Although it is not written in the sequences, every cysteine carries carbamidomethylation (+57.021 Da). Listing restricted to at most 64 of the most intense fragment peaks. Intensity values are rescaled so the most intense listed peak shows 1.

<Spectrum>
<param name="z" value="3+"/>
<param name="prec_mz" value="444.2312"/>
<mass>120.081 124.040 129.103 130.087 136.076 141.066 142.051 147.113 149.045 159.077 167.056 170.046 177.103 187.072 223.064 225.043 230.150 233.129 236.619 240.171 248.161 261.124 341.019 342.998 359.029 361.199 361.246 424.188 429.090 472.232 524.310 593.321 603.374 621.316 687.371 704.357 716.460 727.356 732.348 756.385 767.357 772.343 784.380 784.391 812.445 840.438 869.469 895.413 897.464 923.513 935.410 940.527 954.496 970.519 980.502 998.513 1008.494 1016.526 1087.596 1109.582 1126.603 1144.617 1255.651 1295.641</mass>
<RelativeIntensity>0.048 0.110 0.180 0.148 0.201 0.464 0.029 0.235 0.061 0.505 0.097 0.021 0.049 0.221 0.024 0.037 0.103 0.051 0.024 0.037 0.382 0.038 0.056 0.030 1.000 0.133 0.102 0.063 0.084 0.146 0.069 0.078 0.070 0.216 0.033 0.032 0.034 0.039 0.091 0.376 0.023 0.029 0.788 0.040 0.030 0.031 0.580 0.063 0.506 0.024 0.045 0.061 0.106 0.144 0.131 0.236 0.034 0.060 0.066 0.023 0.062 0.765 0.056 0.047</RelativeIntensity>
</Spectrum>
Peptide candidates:
  GEGFRPYYITK (prob. 99%)
Mods: none | Monoisotopic mass: 1329.6717 Da | Share of listed intensity explained: 36% | Bonds covered: 8 of 10 | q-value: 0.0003 | Precursor neutral mass: 1329.672 Da | Order taken from the database: G1-E2, R5-P6
Labelled peaks: [(1144.617, "y_9"), (159.077, "a_2"), (248.161, "y_2"), (147.113, "y_1"), (187.072, "b_2"), (136.076, "imm(Y)"), (129.103, "y_1-H2O"), (130.087, "y_1-NH3"), (361.199, "internal-GFR"), (230.150, "y_2-H2O"), (361.246, "y_3"), (524.310, "y_4"), (1087.596, "y_8"), (424.188, "internal-PYY"), (1126.603, "y_9-H2O"), (940.527, "y_7"), (1255.651, "y_10-H2O"), (120.081, "imm(F)"), (687.371, "y_5")]

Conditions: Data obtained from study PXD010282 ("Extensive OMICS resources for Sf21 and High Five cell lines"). Species listed for the study: Spodoptera frugiperda and Trichoplusia ni. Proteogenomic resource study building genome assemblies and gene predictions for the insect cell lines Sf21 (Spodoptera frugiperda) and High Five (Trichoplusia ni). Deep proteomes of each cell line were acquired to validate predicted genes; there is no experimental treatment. Conditions of this sample: strain: High Five; material: cells; extract: tryptic peptides, high pH reversed-phase prefractionated; method: MaxQuant Andromeda peak list, HCD FTMS. The proteins were cleaved with trypsin. Charge deconvolution was applied to those fragments whose charge was readable.